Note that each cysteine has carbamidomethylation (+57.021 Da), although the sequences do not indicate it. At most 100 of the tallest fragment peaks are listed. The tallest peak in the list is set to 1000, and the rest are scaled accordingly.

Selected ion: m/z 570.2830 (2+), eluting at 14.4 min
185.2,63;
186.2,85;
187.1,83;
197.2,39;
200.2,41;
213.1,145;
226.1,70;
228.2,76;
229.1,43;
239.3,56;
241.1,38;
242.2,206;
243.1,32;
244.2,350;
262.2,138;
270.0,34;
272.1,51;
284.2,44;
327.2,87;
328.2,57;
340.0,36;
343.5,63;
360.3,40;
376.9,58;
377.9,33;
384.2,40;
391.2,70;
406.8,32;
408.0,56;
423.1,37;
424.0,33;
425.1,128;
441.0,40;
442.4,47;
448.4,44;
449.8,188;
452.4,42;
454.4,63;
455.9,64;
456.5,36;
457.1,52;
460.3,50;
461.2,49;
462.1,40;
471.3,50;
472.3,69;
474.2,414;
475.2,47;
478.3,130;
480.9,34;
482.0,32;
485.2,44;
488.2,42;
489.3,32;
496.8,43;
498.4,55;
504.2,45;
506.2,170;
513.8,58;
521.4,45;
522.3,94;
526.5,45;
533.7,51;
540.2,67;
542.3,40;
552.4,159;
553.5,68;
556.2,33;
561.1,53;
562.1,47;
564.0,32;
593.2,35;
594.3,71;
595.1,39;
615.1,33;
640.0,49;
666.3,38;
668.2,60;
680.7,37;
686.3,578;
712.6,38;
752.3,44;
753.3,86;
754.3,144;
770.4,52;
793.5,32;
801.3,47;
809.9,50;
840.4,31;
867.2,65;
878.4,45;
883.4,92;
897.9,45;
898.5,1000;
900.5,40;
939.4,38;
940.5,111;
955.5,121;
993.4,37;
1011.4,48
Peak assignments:
262.2 y2 +DK
474.2 y4 +PD
686.3 y6 +PD
801.3 y7 +D
898.5 y8 +P
449.8 y8 2+
242.2 b2 +LK
454.4 b4 +PD
666.3 b6 +PD
878.4 b8 +PD
993.4 b9 +D
244.2 y2-H2O
475.2 y4 isotope
Ranked matches:
1. LKPDPDPDDK, 0.99
Elemental formula: C49H78N12O19 | Calculated mass: 1138.5506 Da | Error: +0.7 ppm | Intensity explained: 39% | Protein match: PSME3-interacting protein (Psme3ip1, Q91WE2) | Protein positions: 170-179 | Protein's organism: Mus musculus | Observed mass: 1138.551 Da | Order not shown by the fragments: L1-K2, P5-D6, P7-D8

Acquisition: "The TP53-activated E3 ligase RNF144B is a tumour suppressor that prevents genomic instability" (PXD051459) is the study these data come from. Biological source: Mus musculus. Sample details: material: oncogene-expressing (E1A, HRas G12V) mouse embryonic fibroblasts; genotype: Rnf144b knockdown (shRNA); medium: DMEM with 10% FBS. Proteolytic enzyme: trypsin. Peptides were fragmented with HCD and the spectra were recorded on Orbitrap Eclipse. Low-resolution MS/MS; allow 0.5 m/z on fragment masses.